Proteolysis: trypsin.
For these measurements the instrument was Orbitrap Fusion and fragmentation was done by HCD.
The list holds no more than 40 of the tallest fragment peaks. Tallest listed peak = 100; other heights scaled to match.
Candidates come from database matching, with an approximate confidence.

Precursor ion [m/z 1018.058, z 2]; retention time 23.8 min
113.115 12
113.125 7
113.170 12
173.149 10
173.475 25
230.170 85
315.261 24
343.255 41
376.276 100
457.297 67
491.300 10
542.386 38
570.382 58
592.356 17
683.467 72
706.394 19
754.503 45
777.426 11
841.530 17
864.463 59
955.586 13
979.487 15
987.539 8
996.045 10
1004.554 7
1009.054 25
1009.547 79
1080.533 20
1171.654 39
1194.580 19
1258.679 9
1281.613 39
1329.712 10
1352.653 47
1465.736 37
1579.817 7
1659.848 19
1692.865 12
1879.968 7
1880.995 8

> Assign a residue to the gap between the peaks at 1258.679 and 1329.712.
gap=71.033; residue=alanine (A); residue mass=71.037

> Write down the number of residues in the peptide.
Number of residues: 15.

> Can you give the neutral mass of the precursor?
2034.101 Da, i.e. (m/z − 1.00728) × 2.

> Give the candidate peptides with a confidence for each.
[+229.1629]-INILASNTDSANTDK[+229.1629], 0.99

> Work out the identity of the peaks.
cleaved tag = 230.170, a1+ = 315.261, b1+ = 343.255, y1+ = 376.276, b2+ = 457.297, y2+ = 491.300, a3+ = 542.386, b3+ = 570.382, y3+ = 592.356, b4+ = 683.467, y4+ = 706.394, b5+ = 754.503, y5+ = 777.426, b6+ = 841.530, y6+ = 864.463, b7+ = 955.586, y7+ = 979.487, p-H2O++ = 1009.054, p-NH3++ = 1009.547, y8+ = 1080.533, b9+ = 1171.654, y9+ = 1194.580, b10+ = 1258.679, y10+ = 1281.613, b11+ = 1329.712, y11+ = 1352.653, y12+ = 1465.736, b14+ = 1659.848, y14+ = 1692.865

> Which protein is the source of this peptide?
Uncharacterized protein (CHLRE_09g392867v5, A0A2K3DCH9), residues 3292 to 3306 (shared; other genes: 1).

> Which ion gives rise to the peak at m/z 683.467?
m/z 683.467 corresponds to b4+, i.e. the first 4 residues (INIL), charge 1+.

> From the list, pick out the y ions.
y1, y2, y3, y4, y5, y6, y7, y8, y9, y10, y11, y12 and y14.